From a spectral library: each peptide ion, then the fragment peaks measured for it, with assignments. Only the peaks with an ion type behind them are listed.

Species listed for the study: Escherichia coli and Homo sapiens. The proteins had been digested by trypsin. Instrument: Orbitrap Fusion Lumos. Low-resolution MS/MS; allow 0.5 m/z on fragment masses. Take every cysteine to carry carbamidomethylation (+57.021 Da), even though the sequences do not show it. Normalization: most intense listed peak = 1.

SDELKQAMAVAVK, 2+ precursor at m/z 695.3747
147.30(0.82) = y1
175.24(0.13) = a2
203.30(0.61) = b2
246.30(0.42) = y2
317.41(0.40) = y3
332.23(1.00) = b3
416.38(0.15) = y4
445.31(0.21) = b4
473.63(0.35) = y9^2+
487.32(0.11) = y5
530.23(0.36) = y10^2+
618.40(0.14) = y6
689.47(0.35) = y7
690.48(0.14) = y7 isotope
701.33(0.18) = b6
772.41(0.12) = b7
817.45(0.41) = y8
818.43(0.19) = y8 isotope
945.50(0.20) = y9
946.53(0.12) = y9 isotope
974.40(0.15) = b9
Match confidence: firm